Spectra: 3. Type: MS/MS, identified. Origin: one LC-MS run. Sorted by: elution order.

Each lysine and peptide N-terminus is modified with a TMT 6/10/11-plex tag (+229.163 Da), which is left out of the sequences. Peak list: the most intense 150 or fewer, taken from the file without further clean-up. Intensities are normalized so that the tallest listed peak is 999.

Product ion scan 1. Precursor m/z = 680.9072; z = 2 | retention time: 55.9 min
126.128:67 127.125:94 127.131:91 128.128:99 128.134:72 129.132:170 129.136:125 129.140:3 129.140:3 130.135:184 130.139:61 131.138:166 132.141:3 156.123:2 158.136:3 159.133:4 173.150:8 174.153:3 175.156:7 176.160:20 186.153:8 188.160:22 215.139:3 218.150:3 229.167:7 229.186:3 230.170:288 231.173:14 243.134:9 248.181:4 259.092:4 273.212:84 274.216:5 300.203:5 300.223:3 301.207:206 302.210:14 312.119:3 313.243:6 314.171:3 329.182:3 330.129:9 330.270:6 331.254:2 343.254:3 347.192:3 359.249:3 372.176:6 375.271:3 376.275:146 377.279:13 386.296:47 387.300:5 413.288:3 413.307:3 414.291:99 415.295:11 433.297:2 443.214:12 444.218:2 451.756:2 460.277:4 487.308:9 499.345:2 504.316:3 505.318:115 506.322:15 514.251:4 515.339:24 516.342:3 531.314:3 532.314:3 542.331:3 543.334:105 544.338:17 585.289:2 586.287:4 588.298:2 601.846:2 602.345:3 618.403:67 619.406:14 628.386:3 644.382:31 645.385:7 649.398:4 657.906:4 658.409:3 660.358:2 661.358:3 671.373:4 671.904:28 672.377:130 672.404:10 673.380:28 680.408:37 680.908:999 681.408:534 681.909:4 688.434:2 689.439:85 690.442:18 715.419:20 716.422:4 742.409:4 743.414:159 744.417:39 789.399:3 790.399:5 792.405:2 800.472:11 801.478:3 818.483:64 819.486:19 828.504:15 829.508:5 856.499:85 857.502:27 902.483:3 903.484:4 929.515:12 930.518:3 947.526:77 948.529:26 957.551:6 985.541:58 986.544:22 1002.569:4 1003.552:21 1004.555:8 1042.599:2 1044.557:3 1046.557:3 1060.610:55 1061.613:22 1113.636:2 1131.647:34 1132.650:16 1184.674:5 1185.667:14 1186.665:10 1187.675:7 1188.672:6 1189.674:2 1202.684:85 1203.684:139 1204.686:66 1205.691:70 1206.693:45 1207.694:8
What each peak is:
y1 +K: 376.275
y2 +E: 505.318
y3 +I: 618.403
y4 +A: 689.439
y5 +E: 818.483
y6 +E: 947.526
y7 +I: 1060.610
b1 +A: 301.207
b2 +I: 414.291
b3 +E: 543.334
b4 +E: 672.377
b5 +A: 743.414
b6 +I: 856.499
b7 +E: 985.541
y1-NH3: 359.249
y2-H2O: 487.308
y5-H2O: 800.472
y6-H2O: 929.515
y7-H2O: 1042.599
a1: 273.212
a2: 386.296
a3: 515.339
a4: 644.382
a5: 715.419
a6: 828.504
a7: 957.551
p-H2O^2: 671.904
p^2: 680.908
IE-CO internal: 215.139
IE internal: 243.134
EE internal: 259.092
EEA-H2O internal: 312.119
EAI internal: 314.171
EEA internal: 330.129
IEE internal: 372.176
IEEA internal: 443.214
tag ion: 230.170
reporter: 126.128
reporter: 127.125
reporter: 127.131
reporter: 128.128
reporter: 128.134
reporter: 129.132
reporter: 129.136
reporter: 129.140
reporter: 129.140
reporter: 130.135
reporter: 130.139
reporter: 131.138
reporter M+1: 132.141
tag ion M+1: 231.173
a1 M+1: 274.216
b1 M+1: 302.210
y1 M+1: 377.279
a2 M+1: 387.300
b2 M+1: 415.295
IEEA internal M+1: 444.218
y2 M+1: 506.322
a3 M+1: 516.342
b3 M+1: 544.338
y3 M+1: 619.406
a4 M+1: 645.385
p-H2O^2 M+1: 672.404
b4 M+1: 673.380
p^2 M+1: 681.408
p^2 M+2: 681.909
y4 M+1: 690.442
a5 M+1: 716.422
b5 M+1: 744.417
y5-H2O M+1: 801.478
y5 M+1: 819.486
a6 M+1: 829.508
b6 M+1: 857.502
y6-H2O M+1: 930.518
y6 M+1: 948.529
b7 M+1: 986.544
y7 M+1: 1061.613
ID: AIEEAIEK (confidence 0.99)
Formula: C55[13C]8H107N11[15N]2O19 | Theoretical neutral mass: 1359.8015 Da | Measured neutral mass: 1359.800 Da | Stretches of unproven order: none

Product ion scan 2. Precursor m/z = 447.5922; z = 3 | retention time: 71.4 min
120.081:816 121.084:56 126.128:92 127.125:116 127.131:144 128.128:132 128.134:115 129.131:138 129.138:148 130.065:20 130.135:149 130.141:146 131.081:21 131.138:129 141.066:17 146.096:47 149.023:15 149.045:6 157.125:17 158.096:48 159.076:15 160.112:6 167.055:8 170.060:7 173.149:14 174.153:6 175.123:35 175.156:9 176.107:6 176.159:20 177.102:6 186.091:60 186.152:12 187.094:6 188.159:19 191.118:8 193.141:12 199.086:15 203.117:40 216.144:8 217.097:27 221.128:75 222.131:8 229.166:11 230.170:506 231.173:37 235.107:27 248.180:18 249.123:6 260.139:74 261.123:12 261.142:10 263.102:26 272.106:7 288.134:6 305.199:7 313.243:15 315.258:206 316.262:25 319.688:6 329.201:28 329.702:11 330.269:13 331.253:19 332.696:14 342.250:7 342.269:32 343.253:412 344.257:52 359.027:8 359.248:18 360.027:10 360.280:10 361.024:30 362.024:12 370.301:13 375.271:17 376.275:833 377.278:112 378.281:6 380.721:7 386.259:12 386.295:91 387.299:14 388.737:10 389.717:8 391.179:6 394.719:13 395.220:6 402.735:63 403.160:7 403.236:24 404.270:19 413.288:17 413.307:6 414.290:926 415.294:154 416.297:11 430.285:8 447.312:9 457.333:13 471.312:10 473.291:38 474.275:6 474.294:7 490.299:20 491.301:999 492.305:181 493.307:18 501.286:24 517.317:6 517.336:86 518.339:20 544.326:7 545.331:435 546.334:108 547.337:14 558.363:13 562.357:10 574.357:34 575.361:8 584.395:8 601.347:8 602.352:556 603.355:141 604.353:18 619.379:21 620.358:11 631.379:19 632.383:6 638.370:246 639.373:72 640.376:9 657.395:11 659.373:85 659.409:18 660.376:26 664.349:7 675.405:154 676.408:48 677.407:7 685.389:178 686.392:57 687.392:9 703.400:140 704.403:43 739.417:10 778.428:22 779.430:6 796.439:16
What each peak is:
y1 +K: 376.275
y2 +D: 491.301
y3 +F: 638.370
y3^2: 319.688
y4 +T: 739.417
y5 +G: 796.439
b1 +I: 343.253
b2 +A: 414.290
b3 +M: 545.331
b4 +G: 602.352
b5 +T: 703.400
y1-NH3: 359.248
y2-H2O: 473.291
y2-NH3: 474.275
y3-H2O: 620.358
y5-H2O: 778.428
y5-H2O^2: 389.717
b5-H2O: 685.389
a1: 315.258
a2: 386.295
a3: 517.336
a4: 574.357
a5: 675.405
GT-CO internal: 131.081
GT-H2O internal: 141.066
GT internal: 159.076
TF-CO internal: 221.128
FD-CO internal: 235.107
TF internal: 249.123
FD internal: 263.102
imm. F: 120.081
tag ion: 230.170
reporter: 126.128
reporter: 127.125
reporter: 127.131
reporter: 128.128
reporter: 128.134
reporter: 129.131
reporter: 129.138
reporter: 130.135
reporter: 130.141
reporter: 131.138
imm. F M+1: 121.084
TF-CO internal M+1: 222.131
tag ion M+1: 231.173
a1 M+1: 316.262
b1 M+1: 344.257
y1 M+1: 377.278
y1 M+2: 378.281
a2 M+1: 387.299
b2 M+1: 415.294
b2 M+2: 416.297
y2-H2O M+1: 474.294
y2 M+1: 492.305
y2 M+2: 493.307
a3 M+1: 518.339
b3 M+1: 546.334
b3 M+2: 547.337
a4 M+1: 575.361
b4 M+1: 603.355
b4 M+2: 604.353
y3 M+1: 639.373
y3 M+2: 640.376
a5 M+1: 676.408
a5 M+2: 677.407
b5-H2O M+1: 686.392
b5-H2O M+2: 687.392
b5 M+1: 704.403
y5-H2O M+1: 779.430
ID: IAMGTFDK (confidence 0.99)
Formula: C55[13C]8H103N11[15N]2O16S | Theoretical neutral mass: 1339.7576 Da | Measured neutral mass: 1339.755 Da | Stretches of unproven order: none

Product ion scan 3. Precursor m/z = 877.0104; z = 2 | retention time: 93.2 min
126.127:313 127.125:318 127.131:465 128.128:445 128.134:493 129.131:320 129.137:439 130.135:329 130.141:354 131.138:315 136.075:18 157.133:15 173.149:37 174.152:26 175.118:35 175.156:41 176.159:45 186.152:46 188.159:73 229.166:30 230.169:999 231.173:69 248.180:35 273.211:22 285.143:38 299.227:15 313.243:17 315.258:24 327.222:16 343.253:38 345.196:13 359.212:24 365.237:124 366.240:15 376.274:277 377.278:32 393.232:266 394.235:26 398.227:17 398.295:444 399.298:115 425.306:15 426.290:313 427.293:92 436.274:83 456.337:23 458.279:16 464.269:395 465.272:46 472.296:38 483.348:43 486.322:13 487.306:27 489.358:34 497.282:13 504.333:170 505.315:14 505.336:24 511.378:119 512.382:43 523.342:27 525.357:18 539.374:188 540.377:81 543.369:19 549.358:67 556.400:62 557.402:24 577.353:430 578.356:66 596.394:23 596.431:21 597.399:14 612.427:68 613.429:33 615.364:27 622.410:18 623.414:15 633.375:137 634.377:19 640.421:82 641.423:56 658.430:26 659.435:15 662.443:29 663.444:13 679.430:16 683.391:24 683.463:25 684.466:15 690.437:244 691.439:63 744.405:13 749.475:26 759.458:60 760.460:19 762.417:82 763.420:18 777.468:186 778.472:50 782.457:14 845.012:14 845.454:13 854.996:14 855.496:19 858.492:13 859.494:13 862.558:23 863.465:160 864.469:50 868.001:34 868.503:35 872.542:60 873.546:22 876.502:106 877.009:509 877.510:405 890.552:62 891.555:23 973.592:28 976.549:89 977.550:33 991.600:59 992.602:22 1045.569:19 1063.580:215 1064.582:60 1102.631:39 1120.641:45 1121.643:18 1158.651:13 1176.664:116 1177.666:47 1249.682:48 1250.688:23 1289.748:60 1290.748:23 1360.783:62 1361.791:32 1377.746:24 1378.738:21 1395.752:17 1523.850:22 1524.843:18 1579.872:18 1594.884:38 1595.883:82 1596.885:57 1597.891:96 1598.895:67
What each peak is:
y1 +K: 376.274
y2 +Q: 504.333
y3 +E: 633.375
y4 +E: 762.417
y5 +T: 863.465
y6 +L: 976.549
y7 +S: 1063.580
y8 +L: 1176.664
y9 +L: 1289.748
y10 +A: 1360.783
b1 +Y: 393.232
b2 +A: 464.269
b3 +L: 577.353
b4 +L: 690.437
b5 +S: 777.468
b6 +L: 890.552
b7 +T: 991.600
b8 +E: 1120.641
b9 +E: 1249.682
b10 +Q: 1377.746
y2-H2O: 486.322
y2-NH3: 487.306
y3-H2O: 615.364
y4-H2O: 744.405
y5-H2O: 845.454
y7-H2O: 1045.569
y8-H2O: 1158.651
b5-H2O: 759.458
b6-H2O: 872.542
b7-H2O: 973.592
b8-H2O: 1102.631
a1: 365.237
a2: 436.274
a3: 549.358
a4: 662.443
a5: 749.475
a6: 862.558
p-H2O^2: 868.001
p^2: 877.009
LLSL internal: 427.293
imm. Y: 136.075
tag ion: 230.169
reporter: 126.127
reporter: 127.125
reporter: 127.131
reporter: 128.128
reporter: 128.134
reporter: 129.131
reporter: 129.137
reporter: 130.135
reporter: 130.141
reporter: 131.138
tag ion M+1: 231.173
a1 M+1: 366.240
y1 M+1: 377.278
b1 M+1: 394.235
b2 M+1: 465.272
y2 M+1: 505.336
b3 M+1: 578.356
y3 M+1: 634.377
a4 M+1: 663.444
b4 M+1: 691.439
b5-H2O M+1: 760.460
y4 M+1: 763.420
b5 M+1: 778.472
y5 M+1: 864.469
p-H2O^2 M+1: 868.503
b6-H2O M+1: 873.546
p^2 M+1: 877.510
b6 M+1: 891.555
y6 M+1: 977.550
b7 M+1: 992.602
y7 M+1: 1064.582
b8 M+1: 1121.643
y8 M+1: 1177.666
b9 M+1: 1250.688
y9 M+1: 1290.748
y10 M+1: 1361.791
b10 M+1: 1378.738
ID: YALLSLTEEQK (confidence 0.99)
Formula: C74[13C]8H135N15[15N]2O24 | Theoretical neutral mass: 1752.0075 Da | Measured neutral mass: 1752.006 Da | Stretches of unproven order: none

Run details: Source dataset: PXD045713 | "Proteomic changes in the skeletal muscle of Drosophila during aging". The sample analysed here came from Drosophila melanogaster. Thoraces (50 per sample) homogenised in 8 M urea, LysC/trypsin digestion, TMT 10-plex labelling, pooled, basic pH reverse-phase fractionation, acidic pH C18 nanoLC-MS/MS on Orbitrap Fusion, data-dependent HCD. Digestion: trypsin. The spectra come from Orbitrap Fusion, and fragmentation was by HCD.